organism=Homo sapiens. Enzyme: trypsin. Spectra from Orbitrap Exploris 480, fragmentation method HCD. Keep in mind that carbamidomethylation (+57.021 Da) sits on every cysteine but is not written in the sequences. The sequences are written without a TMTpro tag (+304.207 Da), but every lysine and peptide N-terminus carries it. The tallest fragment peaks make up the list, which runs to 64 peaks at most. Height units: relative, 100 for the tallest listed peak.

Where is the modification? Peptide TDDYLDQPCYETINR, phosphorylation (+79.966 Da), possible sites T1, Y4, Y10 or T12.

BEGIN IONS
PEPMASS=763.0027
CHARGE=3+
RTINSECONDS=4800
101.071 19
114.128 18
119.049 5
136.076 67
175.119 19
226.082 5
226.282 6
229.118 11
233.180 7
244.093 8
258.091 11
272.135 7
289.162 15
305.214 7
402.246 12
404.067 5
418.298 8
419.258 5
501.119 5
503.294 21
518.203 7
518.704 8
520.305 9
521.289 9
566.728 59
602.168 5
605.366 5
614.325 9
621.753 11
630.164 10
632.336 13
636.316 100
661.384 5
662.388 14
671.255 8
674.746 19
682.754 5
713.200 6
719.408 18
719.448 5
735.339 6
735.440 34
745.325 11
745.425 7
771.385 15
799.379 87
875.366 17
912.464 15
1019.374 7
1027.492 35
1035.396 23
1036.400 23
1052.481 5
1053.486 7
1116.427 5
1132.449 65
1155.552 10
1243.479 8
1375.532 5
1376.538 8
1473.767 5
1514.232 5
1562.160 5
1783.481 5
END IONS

The modification sits at Y10, so the peptide is TDDYLDQPCY[Phospho]ETINR. Agreement with y4 at 503.294 and y5 at 632.336 is found for Y10 but not for T12. The ions y8++ at 566.728, b4 at 799.379 and y8 at 1132.449 fit Y10 and not Y4. It is Y10, and not T1, that fits b3 at 636.316, b4 at 799.379 and y8 at 1132.449.

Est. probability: 0.99
Interpreted peaks: 101.071 is imm. Q, 136.076 is imm. Y, 175.119 is y1, 229.118 is int LD, 244.093 is int DQ, 258.091 is int PC, 272.135 is y2-NH3, 289.162 is y2, 305.214 is cleaved tag, 402.246 is y3, 404.067 is int CY[Phospho], 501.119 is int PCY[Phospho], 503.294 is y4, 518.203 is y7++, 518.704 is y7++ M+1, 521.289 is b2, 566.728 is y8++, 614.325 is y5-H2O, 621.753 is y9-H2O++, 630.164 is int PCY[Phospho]E, 632.336 is y5, 636.316 is b3, 771.385 is a4, 799.379 is b4, 875.366 is y6, 912.464 is b5, 1027.492 is b6, 1035.396 is y7, 1036.400 is y7 M+1, 1132.449 is y8, 1155.552 is b7, 1243.479 is y9-NH3, 1375.532 is y10, 1376.538 is y10 M+1